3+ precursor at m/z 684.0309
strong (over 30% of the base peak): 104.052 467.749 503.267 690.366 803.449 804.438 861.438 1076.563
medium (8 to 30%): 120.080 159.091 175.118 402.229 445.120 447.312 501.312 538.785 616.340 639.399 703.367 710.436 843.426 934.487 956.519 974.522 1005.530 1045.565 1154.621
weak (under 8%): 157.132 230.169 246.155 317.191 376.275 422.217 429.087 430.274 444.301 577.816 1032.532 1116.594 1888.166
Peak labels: 175.118 is y1; 246.155 is y2; 317.191 is y3; 430.274 is y4; 501.312 is y5; 616.340 is y6; 703.367 is y7; 861.438 is y9; 974.522 is y10; 1045.565 is y11; 1116.594 is y12; 444.301 is b2; 690.366 is b4; 803.449 is b5; 934.487 is b6; 1005.530 is b7; 1076.563 is b8; 843.426 is y9-H2O; 422.217 is y9-H2O^2; 956.519 is y10-H2O; 104.052 is M immonium; 230.169 is intact tag
Suggested sequence: [+229.1629]-TLMDIMAALGTSDALAAR - 90%
Theoretical neutral mass: 2049.0801 Da | Matched intensity: 68% | Precursor neutral mass: 2049.071 Da | Order taken from the database: T1-L2, M3-D4, G10-T11

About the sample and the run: Proteins were subjected to digestion with trypsin. Precursors were fragmented using HCD.